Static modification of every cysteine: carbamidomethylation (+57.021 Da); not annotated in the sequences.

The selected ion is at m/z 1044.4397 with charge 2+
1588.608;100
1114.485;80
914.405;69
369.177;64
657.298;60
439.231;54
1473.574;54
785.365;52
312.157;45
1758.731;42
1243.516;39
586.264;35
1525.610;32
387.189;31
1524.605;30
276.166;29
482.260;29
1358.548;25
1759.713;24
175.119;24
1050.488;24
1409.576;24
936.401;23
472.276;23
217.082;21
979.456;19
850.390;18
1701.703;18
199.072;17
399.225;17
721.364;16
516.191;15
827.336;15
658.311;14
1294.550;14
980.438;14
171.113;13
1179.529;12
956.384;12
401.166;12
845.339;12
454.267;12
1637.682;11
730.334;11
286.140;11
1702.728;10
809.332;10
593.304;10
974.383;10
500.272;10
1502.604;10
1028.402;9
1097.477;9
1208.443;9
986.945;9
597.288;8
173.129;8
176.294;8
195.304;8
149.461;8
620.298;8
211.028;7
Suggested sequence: ESLGLDDDEAEEQAM(ox)YTR
Confidence in the match: firm
Calculated monoisotopic mass: 2086.8637 Da
Precursor mass error: +0.5 ppm
Explained intensity: 85%
Bond coverage: 15 of 17
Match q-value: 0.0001
Protein: RNA polymerase-associated protein LEO1 (LEO1, P38439)
Peak annotations:
LG internal 171.113
y1+ 175.119
b2-H2O+ 199.072
b2+ 217.082
y2+ 276.166
GLD internal 286.140
b3-H2O+ 312.157
b4-H2O+ 369.177
b4+ 387.189
LGLD internal 399.225
GLDD internal 401.166
y3+ 439.231
a5+ 472.276
b5-H2O+ 482.260
b5+ 500.272
y4+ 586.264
y5-CH4SO+ 593.304
b6-H2O+ 597.288
y5+ 657.298
y6-CH4SO+ 721.364
b7+ 730.334
y6+ 785.365
b8-H2O+ 827.336
b8+ 845.339
y7+ 914.405
y16++ 936.401
b9-H2O+ 956.384
b9+ 974.383
y9-CH4SO+ 1050.488
y9-NH3+ 1097.477
y9+ 1114.485
y10-CH4SO+ 1179.529
y10+ 1243.516
y11-CH4SO+ 1294.550
y11+ 1358.548
y12-CH4SO+ 1409.576
y12+ 1473.574
b14+ 1502.604
y13-CH4SO+ 1524.605
y13-CH4SO+ iso1 1525.610
y13+ 1588.608
y14+ 1701.703
y15+ 1758.731

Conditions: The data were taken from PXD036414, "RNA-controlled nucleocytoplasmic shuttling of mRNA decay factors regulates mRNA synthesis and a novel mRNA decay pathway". In terms of species, the sample is from Saccharomyces cerevisiae. Protease used: trypsin. The instrument was Q Exactive, and the fragmentation method was HCD.